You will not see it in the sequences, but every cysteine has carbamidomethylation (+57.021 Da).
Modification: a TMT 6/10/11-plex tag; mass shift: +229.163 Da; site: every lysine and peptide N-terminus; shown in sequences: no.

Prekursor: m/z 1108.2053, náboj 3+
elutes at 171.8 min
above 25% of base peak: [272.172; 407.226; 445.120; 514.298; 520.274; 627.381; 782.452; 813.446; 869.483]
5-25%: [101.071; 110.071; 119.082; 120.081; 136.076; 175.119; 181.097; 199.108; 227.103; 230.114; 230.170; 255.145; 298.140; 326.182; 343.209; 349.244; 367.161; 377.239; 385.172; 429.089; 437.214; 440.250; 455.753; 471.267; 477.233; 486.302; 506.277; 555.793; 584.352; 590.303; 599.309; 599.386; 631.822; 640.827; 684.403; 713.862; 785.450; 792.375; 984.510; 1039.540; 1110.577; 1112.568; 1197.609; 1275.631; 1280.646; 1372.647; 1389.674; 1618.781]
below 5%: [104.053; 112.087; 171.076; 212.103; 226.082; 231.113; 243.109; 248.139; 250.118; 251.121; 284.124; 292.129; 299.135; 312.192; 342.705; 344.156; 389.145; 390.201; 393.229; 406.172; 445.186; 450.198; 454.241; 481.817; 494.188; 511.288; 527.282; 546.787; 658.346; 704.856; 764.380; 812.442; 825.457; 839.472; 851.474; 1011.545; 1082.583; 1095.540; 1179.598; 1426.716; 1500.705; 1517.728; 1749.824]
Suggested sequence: FHLGEPEASTQFMTQNYQDSPTLQAPR 99%
Precursor mass error: +0.4 ppm
Intensity explained: 85%
Cleavages seen: 24 of 26
Protein: Phosphatidylethanolamine-binding protein 4 (PEBP4, Q96S96)
Location: 184-210
Organism: Homo sapiens
Precursor neutral mass: 3321.594 Da
Order taken from the database: T10-Q11, P21-T22
Marked peaks:
101.071 → Imm-Q
104.053 → Imm-M
110.071 → Imm-H
112.087 → Imm-R-NH3
120.081 → Imm-F
136.076 → Imm-Y
175.119 → y1
181.097 → PT-H2O internal
199.108 → PT internal
212.103 → TQ-H2O internal
227.103 → EP internal
230.114 → TQ internal
230.170 → tag ion
243.109 → QN internal
255.145 → y2-NH3
272.172 → y2
284.124 → GEP internal
292.129 → YQ internal
298.140 → PEA internal
312.192 → PTL internal
326.182 → y3-NH3
342.705 → b4++
343.209 → y3
344.156 → TQN internal
349.244 → a1
377.239 → b1
385.172 → PEAS internal
406.172 → QNY internal
407.226 → b5++
437.214 → HLGE internal
440.250 → PTLQ internal
454.241 → y4-NH3
455.753 → b6++
471.267 → y4
486.302 → a2
494.188 → YQDS internal
511.288 → PTLQA internal
514.298 → b2
520.274 → b7++
546.787 → b8-H2O++
555.793 → b8++
584.352 → y5
590.303 → b9-H2O++
599.309 → b9++
599.386 → a3
627.381 → b3
640.827 → b10-H2O++
684.403 → b4
704.856 → b11-H2O++
713.862 → b11++
782.452 → y7
785.450 → a5
813.446 → b5
851.474 → y8-H2O
869.483 → y8
984.510 → y9
1011.545 → a7
1039.540 → b7
1082.583 → a8
1095.540 → y10-NH3
1110.577 → b8
1112.568 → y10
1179.598 → b9-H2O
1197.609 → b9
1275.631 → y11
1280.646 → b10-H2O
1372.647 → y12-NH3
1389.674 → y12
1426.716 → b11
1500.705 → y13-NH3
1517.728 → y13
1618.781 → y14
1749.824 → y15

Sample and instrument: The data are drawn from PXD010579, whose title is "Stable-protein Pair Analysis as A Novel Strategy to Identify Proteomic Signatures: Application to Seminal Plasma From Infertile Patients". organism=Homo sapiens. Sample details: material: seminal plasma. The proteins had been digested by trypsin. The mass spectrometer used was LTQ Orbitrap Velos, with HCD as the fragmentation method.